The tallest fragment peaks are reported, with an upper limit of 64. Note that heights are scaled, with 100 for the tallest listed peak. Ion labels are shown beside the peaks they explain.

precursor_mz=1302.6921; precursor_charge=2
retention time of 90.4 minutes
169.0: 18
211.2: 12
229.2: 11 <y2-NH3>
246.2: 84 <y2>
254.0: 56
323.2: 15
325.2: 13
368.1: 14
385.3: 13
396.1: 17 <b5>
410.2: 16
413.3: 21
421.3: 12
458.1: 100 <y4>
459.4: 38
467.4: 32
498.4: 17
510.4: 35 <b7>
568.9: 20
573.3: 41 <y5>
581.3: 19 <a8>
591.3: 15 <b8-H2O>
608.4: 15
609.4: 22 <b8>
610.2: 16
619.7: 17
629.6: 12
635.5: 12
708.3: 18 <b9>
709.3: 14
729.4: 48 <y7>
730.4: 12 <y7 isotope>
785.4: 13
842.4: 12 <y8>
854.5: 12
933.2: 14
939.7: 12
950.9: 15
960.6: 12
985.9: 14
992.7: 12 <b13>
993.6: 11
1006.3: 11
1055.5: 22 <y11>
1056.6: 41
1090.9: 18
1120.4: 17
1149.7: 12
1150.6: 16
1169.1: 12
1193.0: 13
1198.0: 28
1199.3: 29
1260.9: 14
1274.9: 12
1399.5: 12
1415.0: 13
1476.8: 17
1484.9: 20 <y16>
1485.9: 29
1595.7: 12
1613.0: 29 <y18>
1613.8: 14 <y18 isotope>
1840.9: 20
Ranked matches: {"AAGPVGGVVGGAVGAATGTVGGVLGVDPDAR": "90%"}
PTMs: none | Molecular formula: C111H186N34O38 | Theoretical neutral mass: 2603.3667 Da | Precursor error: +1.1 ppm | Intensity explained: 40% | Bond coverage: 12 of 30 | Order not fixed by the main ion series: A1-V5, G10-V13, G14-A15, A16-V20, G21-V23, G25-V26, P28-D29, A30-R31

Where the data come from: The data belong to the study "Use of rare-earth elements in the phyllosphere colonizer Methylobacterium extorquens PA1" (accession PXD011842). The sample was prepared from Methylorubrum extorquens PA1. Conditions of this sample: strain: PA1; material: bacterial cells. enzyme=trypsin. Mass spectrometer: Orbitrap Fusion. Fragmentation method: HCD. Fragments were measured at unit resolution, so match them within 0.5 m/z.